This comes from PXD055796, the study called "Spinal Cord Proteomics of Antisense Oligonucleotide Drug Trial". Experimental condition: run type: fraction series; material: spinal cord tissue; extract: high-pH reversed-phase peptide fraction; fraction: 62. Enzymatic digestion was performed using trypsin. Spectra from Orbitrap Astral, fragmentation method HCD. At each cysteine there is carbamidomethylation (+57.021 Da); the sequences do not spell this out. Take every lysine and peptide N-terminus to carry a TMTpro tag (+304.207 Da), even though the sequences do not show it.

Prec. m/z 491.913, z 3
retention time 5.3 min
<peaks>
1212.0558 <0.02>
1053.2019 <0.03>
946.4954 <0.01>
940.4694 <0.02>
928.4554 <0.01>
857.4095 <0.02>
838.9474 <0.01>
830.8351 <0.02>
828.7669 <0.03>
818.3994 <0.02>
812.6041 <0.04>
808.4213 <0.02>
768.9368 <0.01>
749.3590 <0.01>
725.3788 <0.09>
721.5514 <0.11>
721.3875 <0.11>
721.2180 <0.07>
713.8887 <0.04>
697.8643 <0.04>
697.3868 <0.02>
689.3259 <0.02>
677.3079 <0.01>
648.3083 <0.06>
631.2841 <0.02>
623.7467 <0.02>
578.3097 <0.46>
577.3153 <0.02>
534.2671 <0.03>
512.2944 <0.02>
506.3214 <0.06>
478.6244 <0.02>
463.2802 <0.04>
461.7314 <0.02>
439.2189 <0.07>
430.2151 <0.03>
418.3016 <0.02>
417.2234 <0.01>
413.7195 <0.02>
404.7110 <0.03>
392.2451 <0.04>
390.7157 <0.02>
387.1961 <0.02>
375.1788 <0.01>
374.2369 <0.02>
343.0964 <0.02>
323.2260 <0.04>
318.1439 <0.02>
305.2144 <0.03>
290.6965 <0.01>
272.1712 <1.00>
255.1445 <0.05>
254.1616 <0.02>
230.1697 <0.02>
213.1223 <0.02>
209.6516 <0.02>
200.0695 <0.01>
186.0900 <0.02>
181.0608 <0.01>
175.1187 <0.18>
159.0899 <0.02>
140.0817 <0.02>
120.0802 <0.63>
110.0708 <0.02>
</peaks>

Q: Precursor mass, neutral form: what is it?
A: The calculation (m/z − 1.00728) × 3 returns 1472.717 Da.

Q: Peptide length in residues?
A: A total of 10 residues.

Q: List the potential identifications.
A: SADFTNFDPR
Conf.: 0.99
Also possible: none in contention

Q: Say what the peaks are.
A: 120.0802 -> Imm-F | 175.1187 -> y(1) | 254.1616 -> y(2)-H2O | 255.1445 -> y(2)-NH3 | 272.1712 -> y(2) | 305.2144 -> cleaved tag | 375.1788 -> y(6) 2+ | 387.1961 -> y(3) | 392.2451 -> b(1) | 463.2802 -> b(2) | 534.2671 -> y(4) | 578.3097 -> b(3) | 631.2841 -> y(5)-NH3 | 648.3083 -> y(5) | 697.3868 -> a(4) | 725.3788 -> b(4) | 749.3590 -> y(6) | 808.4213 -> b(5)-H2O | 940.4694 -> b(6)